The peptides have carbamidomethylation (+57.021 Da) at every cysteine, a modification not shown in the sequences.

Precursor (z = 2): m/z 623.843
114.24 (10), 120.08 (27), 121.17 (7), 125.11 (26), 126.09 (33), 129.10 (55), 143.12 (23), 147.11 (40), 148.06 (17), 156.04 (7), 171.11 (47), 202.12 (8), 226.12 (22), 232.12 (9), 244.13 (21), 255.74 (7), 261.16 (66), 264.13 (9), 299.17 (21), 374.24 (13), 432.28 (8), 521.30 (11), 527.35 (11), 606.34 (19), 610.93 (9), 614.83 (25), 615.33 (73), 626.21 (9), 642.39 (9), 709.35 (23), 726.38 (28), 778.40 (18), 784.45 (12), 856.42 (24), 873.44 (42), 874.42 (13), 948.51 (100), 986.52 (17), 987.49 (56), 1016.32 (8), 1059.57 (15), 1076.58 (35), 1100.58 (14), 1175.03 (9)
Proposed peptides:
- (ac)-KQGLEQFINK, very strong
Modified residues: acetylation on the N-terminus | Calculated monoisotopic mass: 1245.6717 Da | Backbone bonds with an ion: 7 of 9 | Protein: Sorting nexin-3 (SNX3, O60493) | Species: Homo sapiens
Marked peaks: 147.11 is y1, 261.16 is y2, 374.24 is y3, 521.30 is y4, 778.40 is y6, 948.51 is y8, 1076.58 is y9, 171.11 is b1, 299.17 is b2, 726.38 is b6, 873.44 is b7, 986.52 is b8, 1100.58 is b9, 129.10 is y1-H2O, 244.13 is y2-NH3, 1059.57 is y9-NH3, 709.35 is b6-NH3, 856.42 is b7-NH3, 143.12 is a1, 614.83 is prec-H2O 2+, 615.33 is prec-NH3 2+, 120.08 is immonium F

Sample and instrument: The sample was obtained from Homo sapiens. The digest was prepared with trypsin. The method of fragmentation was HCD.